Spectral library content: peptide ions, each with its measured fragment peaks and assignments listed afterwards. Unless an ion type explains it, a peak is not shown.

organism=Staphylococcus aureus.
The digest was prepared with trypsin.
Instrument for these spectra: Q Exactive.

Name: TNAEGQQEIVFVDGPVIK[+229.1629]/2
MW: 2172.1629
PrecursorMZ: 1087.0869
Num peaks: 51
101.071 4 immonium Q
102.055 2 immonium E
120.081 2 immonium F
186.087 11 NA internal
197.129 2 PV internal
198.087 2 b2-18
201.087 6 AE internal
216.098 18 b2
219.149 2 VF-28 internal
230.113 2 QE-28 internal
230.170 21 cleaved tag
240.098 6 QE-18 internal
247.144 2 VF internal
254.150 3 GPV internal
257.124 3 QQ internal
258.108 13 QE internal
269.124 3 b3-18
287.135 13 b3
314.146 6 GQQ internal
353.181 2 QEI-18 internal
368.156 3 QQE-18 internal
371.192 7 QEI internal
376.275 61 y1
386.167 5 QQE internal
398.167 4 b4-18
399.150 5 b4-17
416.177 7 b4
443.188 7 EGQQ internal
455.187 3 b5-18
456.168 2 b5-17
473.198 3 b5
489.359 34 y2
583.246 4 b6-18
584.229 5 b6-17
588.426 2 y3
601.257 5 b6
685.480 22 y4
711.302 2 b7-18
729.315 3 b7
742.502 100 y5
839.518 2 y6-18
840.348 3 b8-18
857.528 39 y6
858.358 5 b8
954.417 3 b9-17
956.597 18 y7
971.445 2 b9
1103.665 31 y8
1202.734 19 y9
1315.817 6 y10
1444.860 2 y11
Confidence: 0.99

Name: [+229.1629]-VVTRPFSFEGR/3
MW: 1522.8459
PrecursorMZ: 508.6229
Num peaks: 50
102.055 9 immonium E
112.087 35 immonium R-17
120.081 29 immonium F
157.108 4 y1-18
158.092 26 y1-17
175.119 41 y1
201.123 4 VT internal
207.113 7 FS-28 internal
215.114 14 y2-17
217.134 18 PF-28 internal
230.170 40 cleaved tag
232.140 91 y2
235.108 7 FS internal
245.128 8 PF internal
277.118 3 FE internal
301.244 17 a1
314.150 3 PFS-18 internal
332.160 6 PFS internal
344.156 3 y3-17
357.225 3 VTR internal
361.183 8 y3
400.312 5 a2
428.307 48 b2
511.343 6 b3-18
529.355 19 b3
577.272 2 y5-18
595.283 56 y5
608.272 3 PFSFE internal
668.429 46 b4-17
685.456 28 b4
742.352 32 y6
765.482 7 b5-17
821.394 8 y7-18
839.404 100 y7
901.582 6 a6
912.550 3 b6-17
929.577 4 b6
978.479 9 y8-17
998.597 5 b7-18
999.583 3 b7-17
1079.527 12 y9-17
1096.554 5 y9
1135.682 30 a8
1163.676 15 b8
1178.595 11 y10-17
1195.622 18 y10
1264.725 36 a9
1292.719 36 b9
1321.750 3 a10
1349.739 13 b10
Confidence: 0.99

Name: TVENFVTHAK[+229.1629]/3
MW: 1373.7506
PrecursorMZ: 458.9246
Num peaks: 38
102.055 3 immonium E
110.072 20 immonium H
120.081 19 immonium F
173.129 100 a2
181.109 1 HA-28 internal
183.113 1 b2-18
201.123 15 b2
209.103 2 HA internal
211.119 2 TH-28 internal
216.098 1 EN-28 internal
219.149 3 FV-28 internal
226.082 8 EN-18 internal
229.118 2 VE internal
230.170 10 cleaved tag
234.124 6 NF-28 internal
239.114 6 TH internal
244.093 21 EN internal
247.144 1 FV internal
262.119 4 NF internal
310.151 2 THA internal
343.160 1 VEN internal
348.189 1 FVT internal
361.187 2 NFV internal
373.151 6 ENF-18 internal
376.276 23 y1
391.161 10 ENF internal
447.313 45 y2
462.234 1 NFVT internal
490.230 1 VENF internal
573.267 1 b5-18
584.372 42 y3
667.410 2 y4-18
685.420 41 y4
784.488 9 y5
931.556 5 y6
1045.601 2 y7
1156.632 3 y8-18
1174.642 4 y8
Confidence: 0.99

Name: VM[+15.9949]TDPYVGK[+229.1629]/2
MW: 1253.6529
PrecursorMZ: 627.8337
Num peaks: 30
136.076 4 immonium Y
183.113 7 b2-64
185.092 2 DP-28 internal
199.071 2 TD-18 internal
213.087 2 DP internal
217.082 1 TD internal
221.095 1 M[+15.9949]T-28 internal
230.170 23 cleaved tag
233.128 12 PY-28 internal
247.111 33 b2
249.090 8 M[+15.9949]T internal
261.123 12 PY internal
284.160 4 b3-64
330.148 3 b3-18
346.106 4 M[+15.9949]TD-18 internal
348.158 4 b3
360.192 4 PYV internal
364.117 7 M[+15.9949]TD internal
376.150 3 DPY internal
376.275 13 y1
399.187 5 b4-64
433.297 65 y2
445.175 3 b4-18
463.185 6 b4
532.365 38 y3
695.428 17 y4
723.300 1 b6
792.481 100 y5
907.509 6 y6
1008.555 10 y7
Confidence: 0.99